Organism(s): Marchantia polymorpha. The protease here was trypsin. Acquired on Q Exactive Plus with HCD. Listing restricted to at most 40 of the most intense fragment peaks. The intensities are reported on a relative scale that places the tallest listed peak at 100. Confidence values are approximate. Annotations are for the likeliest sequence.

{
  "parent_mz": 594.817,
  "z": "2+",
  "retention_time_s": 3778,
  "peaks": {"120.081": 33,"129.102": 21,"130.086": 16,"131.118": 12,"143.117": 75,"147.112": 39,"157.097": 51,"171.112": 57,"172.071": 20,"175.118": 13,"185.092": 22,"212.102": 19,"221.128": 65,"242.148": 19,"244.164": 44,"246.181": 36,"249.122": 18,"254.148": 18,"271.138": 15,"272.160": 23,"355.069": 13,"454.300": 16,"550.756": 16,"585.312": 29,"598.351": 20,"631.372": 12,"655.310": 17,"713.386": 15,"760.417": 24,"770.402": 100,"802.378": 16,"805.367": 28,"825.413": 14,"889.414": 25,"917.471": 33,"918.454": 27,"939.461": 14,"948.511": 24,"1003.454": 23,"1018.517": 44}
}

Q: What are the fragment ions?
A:
120.08 Imm-F
129.10 y1-H2O
130.09 y1-NH3
143.12 a2
147.11 y1
157.10 SP-CO internal
171.11 b2
185.09 SP internal
221.13 TF-CO internal
244.16 y2
249.12 TF internal
254.15 b3-H2O
272.16 b3
454.30 y4
598.35 y6
713.39 y7
770.40 y8
917.47 y9
1018.52 y10

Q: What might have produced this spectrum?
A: AVTFGDGSPLPK
How sure: 0.99

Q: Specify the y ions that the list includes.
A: y1, y2, y4, y6, y7, y8, y9 and y10.

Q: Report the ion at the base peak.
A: m/z 770.402, ion y8, the last 8 residues (GDGSPLPK), charge 1+.

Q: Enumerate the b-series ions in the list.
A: b2 and b3.

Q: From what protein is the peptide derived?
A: TauD/TfdA-like domain-containing protein (AXG93_868s1240, A0A176VNC0), residues 594 to 605 (not unique: other genes encoding it, 1).